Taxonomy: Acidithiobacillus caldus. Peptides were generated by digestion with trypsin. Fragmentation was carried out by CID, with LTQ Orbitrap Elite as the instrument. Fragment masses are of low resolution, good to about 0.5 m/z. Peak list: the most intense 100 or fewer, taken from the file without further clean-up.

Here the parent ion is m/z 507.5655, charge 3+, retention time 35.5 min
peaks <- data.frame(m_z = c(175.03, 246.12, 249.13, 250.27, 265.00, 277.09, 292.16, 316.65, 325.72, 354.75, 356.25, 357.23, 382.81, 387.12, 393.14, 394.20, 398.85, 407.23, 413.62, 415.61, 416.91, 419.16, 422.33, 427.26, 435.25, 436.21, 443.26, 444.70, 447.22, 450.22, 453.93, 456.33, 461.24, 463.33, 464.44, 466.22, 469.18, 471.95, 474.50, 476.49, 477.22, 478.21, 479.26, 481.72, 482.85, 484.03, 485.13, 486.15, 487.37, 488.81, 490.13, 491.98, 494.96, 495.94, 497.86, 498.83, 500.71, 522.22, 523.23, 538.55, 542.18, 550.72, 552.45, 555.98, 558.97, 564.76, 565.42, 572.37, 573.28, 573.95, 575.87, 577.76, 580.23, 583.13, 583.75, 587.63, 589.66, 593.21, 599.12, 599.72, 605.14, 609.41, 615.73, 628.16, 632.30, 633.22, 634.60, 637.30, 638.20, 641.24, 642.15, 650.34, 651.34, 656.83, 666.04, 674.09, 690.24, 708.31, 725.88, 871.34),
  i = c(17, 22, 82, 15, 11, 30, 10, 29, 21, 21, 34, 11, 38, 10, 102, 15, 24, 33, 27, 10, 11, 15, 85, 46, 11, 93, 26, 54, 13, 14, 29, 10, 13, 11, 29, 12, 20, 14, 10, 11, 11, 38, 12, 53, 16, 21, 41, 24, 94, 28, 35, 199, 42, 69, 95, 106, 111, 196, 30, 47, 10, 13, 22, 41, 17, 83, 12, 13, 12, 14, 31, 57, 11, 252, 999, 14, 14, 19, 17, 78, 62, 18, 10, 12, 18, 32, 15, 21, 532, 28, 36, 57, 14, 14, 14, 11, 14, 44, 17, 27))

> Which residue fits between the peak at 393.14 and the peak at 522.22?
A residue mass of 129.04, that of glutamate (E), matches the observed gap of 129.08.

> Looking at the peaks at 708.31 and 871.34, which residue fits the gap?
They sit 163.03 apart, and that matches tyrosine (Y) (residue mass 163.06).

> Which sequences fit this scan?
SGRYEDYQEFAR - 99%

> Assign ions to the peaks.
246.12 y2, 354.75 b6 2+, 393.14 y3, 394.20 y3 isotope, 407.23 y6 2+, 436.21 b7 2+ or a4, 500.71 b8 2+, 522.22 y4, 523.23 y4 isotope, 564.76 b9 2+, 638.20 b10 2+, 650.34 y5, 651.34 y5 isotope, 708.31 b6, 871.34 b7

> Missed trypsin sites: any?
1 skipped, after R3.

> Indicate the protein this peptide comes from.
Glutamate synthase large subunit (BAE27_14585, A0A1E7YJ78), residues 804 to 815 (other genes whose proteins hold it: 1).

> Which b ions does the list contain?
b6, b7, b8, b9 and b10.

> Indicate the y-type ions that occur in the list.
y2, y3, y4, y5 and y6.